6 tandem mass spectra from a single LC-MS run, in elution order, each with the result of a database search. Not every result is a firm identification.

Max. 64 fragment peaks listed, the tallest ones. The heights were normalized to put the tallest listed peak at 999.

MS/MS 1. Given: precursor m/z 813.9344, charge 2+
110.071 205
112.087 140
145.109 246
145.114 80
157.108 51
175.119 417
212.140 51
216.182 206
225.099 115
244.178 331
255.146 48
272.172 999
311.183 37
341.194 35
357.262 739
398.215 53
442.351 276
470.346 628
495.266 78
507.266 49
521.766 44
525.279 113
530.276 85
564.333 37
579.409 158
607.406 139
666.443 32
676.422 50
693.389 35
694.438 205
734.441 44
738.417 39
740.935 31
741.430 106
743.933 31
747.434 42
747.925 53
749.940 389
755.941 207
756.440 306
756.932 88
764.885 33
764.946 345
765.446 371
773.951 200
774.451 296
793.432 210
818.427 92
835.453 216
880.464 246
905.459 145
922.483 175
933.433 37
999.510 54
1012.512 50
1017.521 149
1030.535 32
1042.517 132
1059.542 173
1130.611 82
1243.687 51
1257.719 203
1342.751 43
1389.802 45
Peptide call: [iTRAQ4plex]-VLLHSPGRPSS[Phospho]PR (prob. 98%)
Matched peaks:
110.071 → H immonium
112.087 → R-NH3 immonium
145.109 → intact tag
157.108 → y1-H2O
175.119 → y1
216.182 → a1
225.099 → int. HS
244.178 → b1
255.146 → y2-NH3
272.172 → y2
311.183 → int. PGR
341.194 → y3-H3PO4
357.262 → b2
398.215 → int. SPGR
442.351 → a3
470.346 → b3
495.266 → int. PGRPS
525.279 → y5-H3PO4
530.276 → y10-H3PO4++
579.409 → a4
607.406 → b4
666.443 → a5
676.422 → b5-H2O
694.438 → b5
764.946 → precursor-H3PO4++
765.446 → precursor-H3PO4++ isotope
835.453 → y8-H3PO4
922.483 → y9-H3PO4
933.433 → y8
1059.542 → y10-H3PO4
1257.719 → b11-H3PO4

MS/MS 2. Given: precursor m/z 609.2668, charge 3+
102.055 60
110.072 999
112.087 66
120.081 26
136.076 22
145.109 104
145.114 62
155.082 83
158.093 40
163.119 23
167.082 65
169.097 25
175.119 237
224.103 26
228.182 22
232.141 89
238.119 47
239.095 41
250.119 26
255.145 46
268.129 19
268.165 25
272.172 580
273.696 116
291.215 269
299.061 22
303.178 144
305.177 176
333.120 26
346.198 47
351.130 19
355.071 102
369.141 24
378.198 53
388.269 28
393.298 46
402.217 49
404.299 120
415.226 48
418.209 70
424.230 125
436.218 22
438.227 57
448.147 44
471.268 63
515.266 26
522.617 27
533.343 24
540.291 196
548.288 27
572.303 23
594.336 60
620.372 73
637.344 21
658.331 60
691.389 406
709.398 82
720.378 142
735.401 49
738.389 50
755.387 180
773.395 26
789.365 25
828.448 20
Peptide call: [iTRAQ4plex]-SAPAS[Phospho]PTHPGLM[Oxidation]S[Phospho]PR (prob. 90%) / [iTRAQ4plex]-SAPASPT[Phospho]HPGLM[Oxidation]S[Phospho]PR (prob. 5%)
Same sequence; the site is what is uncertain.
Matched peaks for the leading candidate:
110.072 → H immonium
112.087 → R-NH3 immonium
145.109 → intact tag
155.082 → int. PG
158.093 → y1-NH3
169.097 → int. AP
175.119 → y1
232.141 → b1
255.145 → y2-NH3
268.165 → int. PGL
272.172 → y2
303.178 → b2
378.198 → y7-H3PO4++
438.227 → b8-H3PO4++
471.268 → b4
515.266 → b10-H3PO4++
540.291 → b5-H3PO4
637.344 → b6-H3PO4
658.331 → y6-H3PO4
738.389 → b7-H3PO4
755.387 → y7-H3PO4
789.365 → y7-CH4SO

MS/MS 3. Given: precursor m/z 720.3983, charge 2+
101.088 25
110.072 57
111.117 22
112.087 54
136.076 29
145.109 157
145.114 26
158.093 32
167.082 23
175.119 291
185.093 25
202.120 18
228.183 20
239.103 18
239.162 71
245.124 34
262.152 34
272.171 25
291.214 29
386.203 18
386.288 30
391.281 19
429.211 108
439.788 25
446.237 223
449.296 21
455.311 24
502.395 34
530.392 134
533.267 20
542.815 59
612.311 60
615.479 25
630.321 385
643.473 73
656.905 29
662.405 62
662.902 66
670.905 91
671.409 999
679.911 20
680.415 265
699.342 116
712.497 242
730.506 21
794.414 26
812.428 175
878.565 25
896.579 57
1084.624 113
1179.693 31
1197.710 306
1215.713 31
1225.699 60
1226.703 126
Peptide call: [iTRAQ4plex]-LK[iTRAQ4plex]LS[Phospho]PSPSSR (prob. 95%)
Matched peaks:
112.087 → R-NH3 immonium
145.109 → intact tag
158.093 → y1-NH3
167.082 → int. PS-H2O
175.119 → y1
185.093 → int. PS
245.124 → y2-NH3
262.152 → y2
386.288 → int. K[iTRAQ4plex]L
429.211 → y4-NH3
446.237 → y4
502.395 → a2
530.392 → b2
533.267 → y5
542.815 → y9-H3PO4++
612.311 → y6-H2O
615.479 → a3
630.321 → y6
643.473 → b3
671.409 → precursor-H3PO4++
699.342 → y7-H3PO4
712.497 → b4-H3PO4
812.428 → y8-H3PO4
896.579 → b6-H3PO4
1084.624 → y9-H3PO4

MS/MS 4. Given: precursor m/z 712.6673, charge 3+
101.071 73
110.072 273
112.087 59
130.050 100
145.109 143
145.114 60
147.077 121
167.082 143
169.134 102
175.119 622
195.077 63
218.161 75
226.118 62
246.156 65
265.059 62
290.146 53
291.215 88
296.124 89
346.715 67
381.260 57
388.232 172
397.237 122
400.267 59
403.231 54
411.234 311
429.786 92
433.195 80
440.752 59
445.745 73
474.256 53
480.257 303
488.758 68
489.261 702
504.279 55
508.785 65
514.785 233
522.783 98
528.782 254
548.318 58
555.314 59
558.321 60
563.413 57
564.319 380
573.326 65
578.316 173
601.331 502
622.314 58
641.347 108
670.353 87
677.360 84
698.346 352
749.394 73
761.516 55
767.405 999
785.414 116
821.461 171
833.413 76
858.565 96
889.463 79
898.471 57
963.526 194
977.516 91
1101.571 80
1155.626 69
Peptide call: [iTRAQ4plex]-TSSK[iTRAQ4plex]ES[Phospho]SPVPS[Phospho]PTLDR (prob. 60%) / [iTRAQ4plex]-TSSK[iTRAQ4plex]ESS[Phospho]PVPS[Phospho]PTLDR (prob. 40%)
Same sequence; the site is what is uncertain.
Matched peaks for the leading candidate:
112.087 → R-NH3 immonium
145.109 → intact tag
175.119 → y1
218.161 → a1
246.156 → b1
265.059 → int. PS[Phospho]
290.146 → y2
346.715 → b4++
403.231 → y3
411.234 → b5++
433.195 → y7++
445.745 → b6-H3PO4++
489.261 → b7-H3PO4++
504.279 → y4
601.331 → y5
670.353 → y6-H3PO4
767.405 → y7-H3PO4
821.461 → b5
963.526 → y9-H3PO4
977.516 → b7-H3PO4

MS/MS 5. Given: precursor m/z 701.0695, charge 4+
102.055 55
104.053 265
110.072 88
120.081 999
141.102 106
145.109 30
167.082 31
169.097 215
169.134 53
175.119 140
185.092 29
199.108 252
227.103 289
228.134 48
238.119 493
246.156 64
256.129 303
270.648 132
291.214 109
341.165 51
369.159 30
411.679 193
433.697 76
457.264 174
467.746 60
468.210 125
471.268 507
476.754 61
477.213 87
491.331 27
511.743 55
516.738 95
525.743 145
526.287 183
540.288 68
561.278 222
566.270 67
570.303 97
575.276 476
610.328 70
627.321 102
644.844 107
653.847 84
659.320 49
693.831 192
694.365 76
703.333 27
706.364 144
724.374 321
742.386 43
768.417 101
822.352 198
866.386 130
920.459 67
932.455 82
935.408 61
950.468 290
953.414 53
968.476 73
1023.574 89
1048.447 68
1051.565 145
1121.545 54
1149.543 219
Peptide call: [iTRAQ4plex]-SRS[Phospho]PVDSPVPASMFAPEPSS[Phospho]PGAAR (prob. 90%) / [iTRAQ4plex]-S[Phospho]RSPVDSPVPASMFAPEPSS[Phospho]PGAAR (prob. 10%)
Same sequence; the site is what is uncertain.
Matched peaks for the leading candidate:
102.055 → E immonium
104.053 → M immonium
120.081 → F immonium
141.102 → int. PA-CO
145.109 → intact tag
167.082 → int. SP-H2O
169.097 → int. PA
175.119 → y1
185.092 → int. SP
199.108 → int. PE-CO
227.103 → int. PE
238.119 → int. PAS-H2O
246.156 → y2
256.129 → int. PAS
270.648 → y6-H3PO4++
411.679 → y8++
433.697 → b6++
457.264 → b3-H3PO4
468.210 → b7-H2O++
471.268 → y5
476.754 → b8-H3PO4++
477.213 → b7++
516.738 → b8-H2O++
525.743 → b8++
526.287 → b9-H3PO4++
540.288 → y6-H3PO4
566.270 → b9-H2O++
575.276 → b9++
610.328 → b11-H3PO4++
627.321 → y7-H3PO4
653.847 → b12-H3PO4++
659.320 → b11++
693.831 → b12-H2O++
724.374 → y8-H3PO4
768.417 → b6-H3PO4
822.352 → y8
866.386 → b6
935.408 → b7-H2O
950.468 → y10-H3PO4
953.414 → b7
1048.447 → y10
1051.565 → b9-H3PO4
1121.545 → a9
1149.543 → b9

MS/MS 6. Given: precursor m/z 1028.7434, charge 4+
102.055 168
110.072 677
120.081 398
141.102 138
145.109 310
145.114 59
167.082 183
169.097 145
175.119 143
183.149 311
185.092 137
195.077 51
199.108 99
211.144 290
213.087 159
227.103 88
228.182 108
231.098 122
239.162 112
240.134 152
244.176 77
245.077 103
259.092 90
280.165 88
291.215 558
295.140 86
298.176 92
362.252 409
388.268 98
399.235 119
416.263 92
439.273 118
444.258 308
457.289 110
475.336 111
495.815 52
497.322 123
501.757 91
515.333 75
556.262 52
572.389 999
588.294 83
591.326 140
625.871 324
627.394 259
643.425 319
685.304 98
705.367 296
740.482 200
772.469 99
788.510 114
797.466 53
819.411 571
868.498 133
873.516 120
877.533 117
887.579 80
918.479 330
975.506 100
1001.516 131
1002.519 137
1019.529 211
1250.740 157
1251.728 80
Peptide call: [iTRAQ4plex]-VAEFNNVTPLS[Phospho]EEEVTSVK[iTRAQ4plex]DMS[Phospho]PSAETEAPLAK[iTRAQ4plex] (prob. 20%) / [iTRAQ4plex]-VAEFNNVTPLSEEEVTS[Phospho]VK[iTRAQ4plex]DMS[Phospho]PSAETEAPLAK[iTRAQ4plex] (prob. 15%) / [iTRAQ4plex]-VAEFNNVTPLSEEEVTSVK[iTRAQ4plex]DMS[Phospho]PS[Phospho]AETEAPLAK[iTRAQ4plex] (prob. 15%) / [iTRAQ4plex]-VAEFNNVTPLSEEEVT[Phospho]SVK[iTRAQ4plex]DMS[Phospho]PSAETEAPLAK[iTRAQ4plex] (prob. 10%) / other (prob. 40%)
Same sequence; the site is what is uncertain.
Matched peaks for the leading candidate:
102.055 → E immonium
120.081 → F immonium
141.102 → int. AP-CO
145.109 → intact tag
167.082 → int. PS-H2O
169.097 → int. AP
183.149 → int. PL-CO
185.092 → int. PS
199.108 → int. TP
211.144 → int. PL
213.087 → int. ET-H2O
231.098 → int. ET
244.176 → b1
259.092 → int. EE
280.165 → int. VTP-H2O
291.215 → y1
298.176 → int. VTP
362.252 → y2
416.263 → a3
444.258 → b3
475.336 → y3
572.389 → y4
591.326 → b4
643.425 → y5
705.367 → b5
772.469 → y6
819.411 → b6
873.516 → y7
918.479 → b7
1001.516 → b8-H2O
1002.519 → b8-H2O isotope
1019.529 → b8

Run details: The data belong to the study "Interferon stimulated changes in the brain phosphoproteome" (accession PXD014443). Sampled organism(s): Mus musculus. The sample: material: primary astrocytes; extract: singly phosphorylated peptides; fraction: 2. Proteins were cut into peptides with trypsin. Which instrument? Q Exactive.